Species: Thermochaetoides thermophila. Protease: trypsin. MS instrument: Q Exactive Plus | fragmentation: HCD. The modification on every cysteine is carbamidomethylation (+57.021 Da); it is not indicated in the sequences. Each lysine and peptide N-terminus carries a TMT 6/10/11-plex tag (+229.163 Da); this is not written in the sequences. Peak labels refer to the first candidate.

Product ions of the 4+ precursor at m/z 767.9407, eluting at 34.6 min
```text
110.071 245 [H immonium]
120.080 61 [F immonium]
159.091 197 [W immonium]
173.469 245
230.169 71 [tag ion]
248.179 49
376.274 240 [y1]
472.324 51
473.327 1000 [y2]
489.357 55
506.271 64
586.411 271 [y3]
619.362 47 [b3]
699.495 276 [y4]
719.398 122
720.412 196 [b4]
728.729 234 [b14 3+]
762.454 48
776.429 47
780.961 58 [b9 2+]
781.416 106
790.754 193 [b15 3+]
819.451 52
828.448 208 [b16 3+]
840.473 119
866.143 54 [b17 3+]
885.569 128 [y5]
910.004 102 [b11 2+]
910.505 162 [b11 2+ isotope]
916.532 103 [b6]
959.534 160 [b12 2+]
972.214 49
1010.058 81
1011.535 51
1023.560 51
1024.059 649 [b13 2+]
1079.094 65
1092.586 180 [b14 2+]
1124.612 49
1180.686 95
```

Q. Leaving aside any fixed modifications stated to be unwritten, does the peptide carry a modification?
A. No modifications to list.

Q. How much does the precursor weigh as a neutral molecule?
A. A neutral mass of 3067.734 Da follows from (m/z − 1.00728) × 4.

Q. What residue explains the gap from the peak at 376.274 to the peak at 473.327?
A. The two peaks differ by 97.053; this matches proline (P), residue mass 97.053.

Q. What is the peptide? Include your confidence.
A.
1) FELTPVWTKEEVEHWLLPK 99%

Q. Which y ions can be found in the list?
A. y1, y2, y3, y4 and y5.

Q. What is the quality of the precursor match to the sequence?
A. The theoretical m/z is 767.9412, which gives an error of -0.6 ppm.

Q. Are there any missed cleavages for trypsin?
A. 1 skipped, after K9.

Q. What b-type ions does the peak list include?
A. b3, b4, b6, b9, b11, b12, b13, b14, b15, b16 and b17.